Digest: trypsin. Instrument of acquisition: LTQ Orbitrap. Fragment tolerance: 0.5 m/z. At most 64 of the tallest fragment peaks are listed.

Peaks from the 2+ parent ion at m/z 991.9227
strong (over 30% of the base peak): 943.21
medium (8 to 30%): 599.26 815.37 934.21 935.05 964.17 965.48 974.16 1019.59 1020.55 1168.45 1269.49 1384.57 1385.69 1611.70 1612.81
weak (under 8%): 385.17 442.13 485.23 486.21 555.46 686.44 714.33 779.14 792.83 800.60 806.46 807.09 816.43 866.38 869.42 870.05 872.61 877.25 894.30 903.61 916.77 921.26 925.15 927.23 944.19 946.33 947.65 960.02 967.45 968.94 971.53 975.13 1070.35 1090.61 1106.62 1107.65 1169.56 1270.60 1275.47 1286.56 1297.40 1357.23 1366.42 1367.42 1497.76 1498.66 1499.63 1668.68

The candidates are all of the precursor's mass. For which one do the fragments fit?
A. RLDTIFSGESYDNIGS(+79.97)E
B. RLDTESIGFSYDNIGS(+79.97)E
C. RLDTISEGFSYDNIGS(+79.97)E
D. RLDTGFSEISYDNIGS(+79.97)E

Candidate C. Ion matches (b and y): 16 for A, 19 for B, 21 for C and 16 for D.

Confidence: 99%
Identified fragments: b3 = 385.17, y4 = 485.23, b4 = 486.21, b5 or y5 = 599.26, b6 = 686.44, y6 = 714.33, y7-98 = 779.14, b7 = 815.37, b7 M+1 = 816.43, y8-98 = 866.38, b16-98^2+ = 869.42, y7 = 877.25, precursor-98^2+ = 943.21, y8-18 = 946.33, y8 = 964.17, b9 = 1019.59, b9 M+1 = 1020.55, y10-98 = 1070.35, b10 = 1106.62, y10 = 1168.45, y10 M+1 = 1169.56, b11 = 1269.49, b11 M+1 = 1270.60, y12-98 = 1286.56, y11 = 1297.40, b12 or y12 = 1384.57, b13 = 1498.66, b13 M+1 = 1499.63, b14 = 1611.70, b14 M+1 = 1612.81, b15 = 1668.68